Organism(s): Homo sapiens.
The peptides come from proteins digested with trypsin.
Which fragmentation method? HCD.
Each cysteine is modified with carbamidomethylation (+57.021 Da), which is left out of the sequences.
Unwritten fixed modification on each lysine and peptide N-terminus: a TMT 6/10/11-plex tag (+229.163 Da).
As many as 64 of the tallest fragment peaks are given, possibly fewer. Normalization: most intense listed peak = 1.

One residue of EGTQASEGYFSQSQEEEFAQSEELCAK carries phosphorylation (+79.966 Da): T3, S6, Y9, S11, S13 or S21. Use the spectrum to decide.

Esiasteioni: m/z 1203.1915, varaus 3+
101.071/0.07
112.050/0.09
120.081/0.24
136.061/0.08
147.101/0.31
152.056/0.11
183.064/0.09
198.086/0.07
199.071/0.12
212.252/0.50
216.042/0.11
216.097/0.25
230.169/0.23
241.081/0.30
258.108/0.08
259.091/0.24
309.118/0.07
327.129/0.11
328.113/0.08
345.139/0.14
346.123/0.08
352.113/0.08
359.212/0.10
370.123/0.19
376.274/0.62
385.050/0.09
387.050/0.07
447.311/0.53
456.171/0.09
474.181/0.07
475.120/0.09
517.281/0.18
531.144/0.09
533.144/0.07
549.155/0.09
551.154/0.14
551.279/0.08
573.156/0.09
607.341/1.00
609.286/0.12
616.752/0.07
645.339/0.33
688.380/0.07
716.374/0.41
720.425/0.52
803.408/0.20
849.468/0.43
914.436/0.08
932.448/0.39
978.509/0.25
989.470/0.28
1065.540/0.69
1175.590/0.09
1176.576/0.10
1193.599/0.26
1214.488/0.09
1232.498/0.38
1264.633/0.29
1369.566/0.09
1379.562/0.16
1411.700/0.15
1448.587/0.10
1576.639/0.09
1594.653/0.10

The peptide is EGTQASEGY(+79.97)FSQSQEEEFAQSEELCAK; the site is Y9. Compatible with b9 at 1232.498 and b10 at 1379.562: Y9. Not compatible: S11. Localization to Y9 is in line with b6 at 803.408, b7 at 932.448 and b8 at 989.470; localization to S6 is not. The observation of b9 at 1232.498, b10 at 1379.562 and b12 at 1594.653 is consistent with Y9 and inconsistent with S13.

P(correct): 0.99
Explained peaks: [(376.274, "y1"), (447.311, "y2"), (607.341, "y3"), (720.425, "y4"), (849.468, "y5"), (978.509, "y6"), (1065.540, "y7"), (1193.599, "y8"), (1264.633, "y9"), (1411.700, "y10"), (359.212, "b1"), (517.281, "b3"), (645.339, "b4"), (716.374, "b5"), (803.408, "b6"), (932.448, "b7"), (989.470, "b8"), (1232.498, "b9"), (1379.562, "b10"), (1594.653, "b12"), (1175.590, "y8-18"), (1176.576, "y8-17"), (914.436, "b7-18"), (1214.488, "b9-18"), (1448.587, "b11-18"), (1576.639, "b12-18"), (688.380, "a5"), (198.086, "int. SQ-18"), (216.097, "int. SQ"), (241.081, "int. EE-18"), (258.108, "int. QE"), (259.091, "int. EE"), (327.129, "int. SQE-18"), (328.113, "int. SEE-18"), (345.139, "int. SQE"), (346.123, "int. SEE"), (474.181, "int. SQEE"), (101.071, "Imm-Q"), (120.081, "Imm-F"), (216.042, "Imm-Y(ph)"), (230.169, "cleaved tag")]